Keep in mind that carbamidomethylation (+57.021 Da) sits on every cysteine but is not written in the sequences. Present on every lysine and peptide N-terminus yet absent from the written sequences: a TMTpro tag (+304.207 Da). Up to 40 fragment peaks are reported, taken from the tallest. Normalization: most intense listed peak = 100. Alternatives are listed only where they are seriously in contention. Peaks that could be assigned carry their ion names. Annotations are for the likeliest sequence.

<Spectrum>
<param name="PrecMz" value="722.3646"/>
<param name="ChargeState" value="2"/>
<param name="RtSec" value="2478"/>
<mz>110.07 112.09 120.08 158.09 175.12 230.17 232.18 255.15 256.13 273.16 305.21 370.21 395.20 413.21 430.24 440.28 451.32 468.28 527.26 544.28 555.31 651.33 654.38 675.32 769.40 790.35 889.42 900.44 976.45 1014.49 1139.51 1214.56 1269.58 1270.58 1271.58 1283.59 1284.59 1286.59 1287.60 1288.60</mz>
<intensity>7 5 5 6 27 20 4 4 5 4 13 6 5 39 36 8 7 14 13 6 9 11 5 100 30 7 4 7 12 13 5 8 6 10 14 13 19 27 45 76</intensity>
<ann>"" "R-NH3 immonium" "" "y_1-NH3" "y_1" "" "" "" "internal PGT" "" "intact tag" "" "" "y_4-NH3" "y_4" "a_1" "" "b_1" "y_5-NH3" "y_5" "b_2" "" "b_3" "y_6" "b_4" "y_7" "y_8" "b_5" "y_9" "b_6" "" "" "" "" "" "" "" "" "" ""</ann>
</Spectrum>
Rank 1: YSVDMNPGTR - 99%
Monoisotopic mass: 1442.7149 Da
Precursor mass error: -0.1 ppm
Explained intensity: 55%
Bond coverage: 7 of 9
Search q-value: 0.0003
Observed mass: 1442.715 Da
Order not fixed by the main ion series: P7-T9

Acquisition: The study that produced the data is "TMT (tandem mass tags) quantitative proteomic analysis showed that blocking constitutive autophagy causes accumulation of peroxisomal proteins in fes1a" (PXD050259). The sample material stems from Arabidopsis thaliana. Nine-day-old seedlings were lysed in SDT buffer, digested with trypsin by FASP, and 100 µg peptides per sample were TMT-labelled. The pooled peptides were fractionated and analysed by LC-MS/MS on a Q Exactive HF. Experimental condition: material: seedlings; medium: MS solid medium. Protease: trypsin. These are HCD spectra acquired on Q Exactive HF.